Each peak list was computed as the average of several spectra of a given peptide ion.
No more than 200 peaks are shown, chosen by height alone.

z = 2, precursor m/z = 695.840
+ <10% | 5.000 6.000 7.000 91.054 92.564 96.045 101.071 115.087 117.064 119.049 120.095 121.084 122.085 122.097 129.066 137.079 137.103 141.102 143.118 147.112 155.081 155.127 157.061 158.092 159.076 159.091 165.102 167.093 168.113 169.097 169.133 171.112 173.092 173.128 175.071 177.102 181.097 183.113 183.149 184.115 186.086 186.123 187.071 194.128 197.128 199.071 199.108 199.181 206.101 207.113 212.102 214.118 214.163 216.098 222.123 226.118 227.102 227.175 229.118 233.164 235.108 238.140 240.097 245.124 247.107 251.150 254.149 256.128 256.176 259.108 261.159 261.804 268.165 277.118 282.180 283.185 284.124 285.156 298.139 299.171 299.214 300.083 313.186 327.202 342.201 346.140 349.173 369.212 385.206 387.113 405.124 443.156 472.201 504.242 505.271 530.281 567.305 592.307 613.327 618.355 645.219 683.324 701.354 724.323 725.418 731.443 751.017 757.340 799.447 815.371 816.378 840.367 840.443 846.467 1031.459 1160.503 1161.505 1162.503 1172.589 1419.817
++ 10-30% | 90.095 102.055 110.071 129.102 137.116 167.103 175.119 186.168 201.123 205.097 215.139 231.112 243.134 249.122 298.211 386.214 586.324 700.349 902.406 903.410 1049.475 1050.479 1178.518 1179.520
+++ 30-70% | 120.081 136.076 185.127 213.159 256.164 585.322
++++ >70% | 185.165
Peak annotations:
* 102.055 = immonium E
* 120.081 = immonium F
* 121.084 = immonium F M+1
* 173.128 = internal SI-CO
* 183.113 = internal SI-H2O
* 185.127 = y1
* 185.165 = a2
* 186.168 = a2 M+1
* 201.123 = internal SI
* 207.113 = internal FS-CO
* 213.159 = b2
* 214.163 = b2 M+1
* 215.139 = internal IE-CO
* 235.108 = internal FS
* 243.134 = internal IE
* 249.122 = internal EF-CO
* 256.164 = y2
* 259.108 = internal EF-H2O
* 277.118 = internal EF
* 342.201 = b3
* 385.206 = y3
* 405.124 = internal SDDS
* 585.322 = y5
* 586.324 = y5 M+1
* 683.324 = y6-NH3
* 700.349 = y6
* 701.354 = y6 M+1
* 815.371 = y7
* 816.378 = y7 M+1
* 902.406 = y8
* 903.410 = y8 M+1
* 1031.459 = y9-H2O
* 1049.475 = y9
* 1050.479 = y9 M+1
* 1160.503 = y10-H2O
* 1161.505 = y10-H2O M+1
* 1162.503 = y10-H2O M+2
* 1178.518 = y10
* 1179.520 = y10 M+1
Call: VIEFSDDSIEAR[Label:13C(6)15N(4)] - 0.99
Calculated mass: 1389.6651 Da
Backbone bonds with an ion: 9 of 11
Source protein: Ferric uptake regulation protein (fur, P0A9A9)
Residues: 99-110
Protein's organism: Escherichia coli
Stretches of unproven order: V1-I2, S8-I9

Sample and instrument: Source species: Escherichia coli. Fragmentation was done with HCD.